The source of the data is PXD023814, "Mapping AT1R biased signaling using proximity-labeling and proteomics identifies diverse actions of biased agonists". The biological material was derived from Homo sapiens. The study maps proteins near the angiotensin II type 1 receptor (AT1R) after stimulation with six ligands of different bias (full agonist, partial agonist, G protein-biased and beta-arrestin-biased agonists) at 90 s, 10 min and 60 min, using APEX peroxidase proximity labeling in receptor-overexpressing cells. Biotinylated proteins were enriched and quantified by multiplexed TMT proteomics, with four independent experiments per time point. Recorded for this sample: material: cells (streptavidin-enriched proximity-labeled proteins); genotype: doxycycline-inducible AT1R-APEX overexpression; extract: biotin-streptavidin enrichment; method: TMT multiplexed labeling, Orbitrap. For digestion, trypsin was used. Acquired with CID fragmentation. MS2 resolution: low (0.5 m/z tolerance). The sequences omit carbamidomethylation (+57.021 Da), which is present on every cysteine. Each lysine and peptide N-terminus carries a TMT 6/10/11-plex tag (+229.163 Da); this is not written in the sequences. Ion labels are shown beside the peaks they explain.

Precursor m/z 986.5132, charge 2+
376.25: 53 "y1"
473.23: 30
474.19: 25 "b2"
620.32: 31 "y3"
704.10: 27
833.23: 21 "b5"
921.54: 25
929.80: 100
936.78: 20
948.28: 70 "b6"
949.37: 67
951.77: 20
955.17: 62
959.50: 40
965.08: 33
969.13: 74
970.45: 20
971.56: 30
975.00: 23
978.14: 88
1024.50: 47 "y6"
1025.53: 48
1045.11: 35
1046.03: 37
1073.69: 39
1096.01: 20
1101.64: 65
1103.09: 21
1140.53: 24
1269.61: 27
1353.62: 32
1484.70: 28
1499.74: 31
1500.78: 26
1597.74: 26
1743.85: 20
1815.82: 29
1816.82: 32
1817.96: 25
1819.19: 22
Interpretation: PFTEEDFQEMIK
Certainty: 99%
Other contenders: none close
Modifications: only the fixed ones | Share of listed intensity explained: 17% | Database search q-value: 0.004 | Source protein: MAGUK p55 subfamily member 7 (MPP7, Q5T2T1) | Neutral mass: 1971.012 Da | Order taken from the database: P1-F2, T3-E5, F7-E9, M10-I11